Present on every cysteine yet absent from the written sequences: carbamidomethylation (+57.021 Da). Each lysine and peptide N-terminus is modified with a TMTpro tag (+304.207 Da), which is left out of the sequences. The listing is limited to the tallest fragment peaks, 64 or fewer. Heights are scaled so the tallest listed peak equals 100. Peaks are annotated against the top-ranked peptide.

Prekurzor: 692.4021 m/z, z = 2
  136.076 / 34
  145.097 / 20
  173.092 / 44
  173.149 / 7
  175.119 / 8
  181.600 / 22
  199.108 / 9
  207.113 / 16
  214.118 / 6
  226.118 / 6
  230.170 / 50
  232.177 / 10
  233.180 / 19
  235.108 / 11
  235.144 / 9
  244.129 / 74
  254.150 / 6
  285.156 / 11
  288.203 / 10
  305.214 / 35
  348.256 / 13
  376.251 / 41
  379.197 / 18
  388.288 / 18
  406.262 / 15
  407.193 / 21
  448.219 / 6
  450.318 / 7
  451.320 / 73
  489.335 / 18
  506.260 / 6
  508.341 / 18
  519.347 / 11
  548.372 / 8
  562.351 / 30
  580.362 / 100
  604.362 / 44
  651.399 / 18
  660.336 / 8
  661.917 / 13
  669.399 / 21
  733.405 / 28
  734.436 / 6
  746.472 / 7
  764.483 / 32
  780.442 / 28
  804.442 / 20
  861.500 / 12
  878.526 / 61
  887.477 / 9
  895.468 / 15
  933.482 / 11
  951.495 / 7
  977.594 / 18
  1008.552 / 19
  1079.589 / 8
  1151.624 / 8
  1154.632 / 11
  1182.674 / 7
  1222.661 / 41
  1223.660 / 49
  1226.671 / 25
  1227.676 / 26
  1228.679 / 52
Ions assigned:
305.214	tag ion
348.256	a1
376.251	b1
451.320	y1
489.335	b2
562.351	y2-H2O
580.362	y2
604.362	b3
651.399	y3
733.405	b4
780.442	y4
804.442	b5
895.468	y5
933.482	b6
1008.552	y6
Possible sequences:
1. ALDEAT(+27.99)K - 90%
Formula: C48[13C]14H104N10[15N]4O20
Calculated monoisotopic mass: 1382.7902 Da
Error: -0.4 ppm
Matched intensity: 35%
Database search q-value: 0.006
Source protein: Medium-chain specific acyl-CoA dehydrogenase, mitochondrial (Acadm, P45952)
Protein's organism: Mus musculus
Observed mass: 1382.790 Da
Order not fixed by the main ion series: none

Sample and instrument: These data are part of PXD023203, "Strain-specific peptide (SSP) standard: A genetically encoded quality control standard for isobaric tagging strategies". The sample was prepared from Mus musculus. Experimental condition: material: liver; mixed channels: liver from 8 mouse strains (129S1/SvImJ, A/J, C57BL/6J, CAST/EiJ, NOD/ShiLtJ, NZO/HlLtJ, PWK/PhJ, WSB/EiJ). The proteins had been digested by trypsin. MS instrument: Orbitrap Eclipse | fragmentation: HCD.